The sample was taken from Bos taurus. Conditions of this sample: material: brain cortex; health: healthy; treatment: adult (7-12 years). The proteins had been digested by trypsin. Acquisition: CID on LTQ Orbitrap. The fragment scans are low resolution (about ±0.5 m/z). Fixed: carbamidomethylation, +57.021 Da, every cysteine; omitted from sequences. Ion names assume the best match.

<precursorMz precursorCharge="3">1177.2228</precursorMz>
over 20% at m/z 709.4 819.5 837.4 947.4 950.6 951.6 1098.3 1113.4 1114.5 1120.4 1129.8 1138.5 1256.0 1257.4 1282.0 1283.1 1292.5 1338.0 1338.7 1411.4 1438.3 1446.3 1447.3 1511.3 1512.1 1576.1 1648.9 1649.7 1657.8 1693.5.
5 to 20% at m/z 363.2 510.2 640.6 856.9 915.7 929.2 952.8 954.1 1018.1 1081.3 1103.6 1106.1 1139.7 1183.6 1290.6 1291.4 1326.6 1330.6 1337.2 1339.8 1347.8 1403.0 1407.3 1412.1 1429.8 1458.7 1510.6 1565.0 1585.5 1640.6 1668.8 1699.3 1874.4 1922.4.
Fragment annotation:
363.2 y3
510.2 y4
640.6 b6
709.4 y6
819.5 y7-18
837.4 y7
947.4 b8
950.6 y8
951.6 y8 isotope
1113.4 y9
1138.5 b20^2
1282.0 b23-18^2 or b23-17^2
1290.6 b23^2
1292.5 y23^2
1326.6 y12
1411.4 b25^2
1510.6 b27^2
1648.9 b29^2 or y29-18^2
1657.8 y29^2
Putative peptide: KSPLTICFPEYTGSNTYEDAAAYIQAQFESK
P(correct): 0.90
Modified residues: only the fixed ones
Formula: C158H233N37O53S
Calculated mass: 3528.6395 Da
Precursor mass error: +2.0 ppm
Matched intensity: 40%
Bonds covered: 11 of 30
Organism: Bos taurus
Neutral mass: 3528.647 Da
Residues the ladder does not order: K1-S2, P3-I6, C7-F8, P9-D19, A26-Q27, E29-K31